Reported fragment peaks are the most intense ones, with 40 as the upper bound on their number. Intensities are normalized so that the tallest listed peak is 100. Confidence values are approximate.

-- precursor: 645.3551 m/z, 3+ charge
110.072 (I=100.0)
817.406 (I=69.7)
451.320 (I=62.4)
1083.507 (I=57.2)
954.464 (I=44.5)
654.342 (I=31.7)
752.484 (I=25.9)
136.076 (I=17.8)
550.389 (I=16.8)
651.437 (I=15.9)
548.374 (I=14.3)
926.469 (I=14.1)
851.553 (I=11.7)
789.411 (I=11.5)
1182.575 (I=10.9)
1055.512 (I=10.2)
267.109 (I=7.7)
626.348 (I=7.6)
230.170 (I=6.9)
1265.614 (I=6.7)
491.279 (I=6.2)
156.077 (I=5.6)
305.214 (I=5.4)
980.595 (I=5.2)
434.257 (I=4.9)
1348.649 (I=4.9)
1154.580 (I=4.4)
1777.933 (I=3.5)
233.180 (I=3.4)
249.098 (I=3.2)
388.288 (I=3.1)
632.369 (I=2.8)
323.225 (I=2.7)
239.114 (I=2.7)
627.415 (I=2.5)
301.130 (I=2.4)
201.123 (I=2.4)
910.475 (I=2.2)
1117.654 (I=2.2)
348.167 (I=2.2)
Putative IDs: {"(+304.21)-EGYYHEVTTVK(+304.21)": "99%"}
Elemental formula: C76[13C]14H138N16[15N]4O26 | Calculated monoisotopic mass: 1933.0442 Da | Precursor mass error: -0.4 ppm | Cleavages seen: 10 of 10 | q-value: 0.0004 | From protein: Xin actin-binding repeat-containing protein 2 (XIRP2, A0A9F2R0K0) | Location: 1033-1043 | Organism: Python bivittatus | Observed mass: 1933.043 Da
Peaks accounted for:
110.072,H immonium
136.076,Y immonium
201.123,internal VT
239.114,internal HE-CO
249.098,internal HE-H2O
267.109,internal HE
301.130,internal YH
305.214,cleaved tag
434.257,b1
451.320,y1
491.279,b2
550.389,y2
626.348,a3
651.437,y3
654.342,b3
752.484,y4
789.411,a4
817.406,b4
851.553,y5
926.469,a5
954.464,b5
980.595,y6
1055.512,a6
1083.507,b6
1117.654,y7
1154.580,a7
1182.575,b7
1265.614,b8-H2O

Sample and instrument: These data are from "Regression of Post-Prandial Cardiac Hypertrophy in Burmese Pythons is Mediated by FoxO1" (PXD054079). Organism: Python bivittatus. Sample details: material: heart ventricle tissue; mixed: pooled feeding timepoints (TMT multiplex). Digestion protease: trypsin. Measurements were performed with Q Exactive HF-X as the instrument. Fragments with a clear isotope pattern were recalculated as singly charged ions.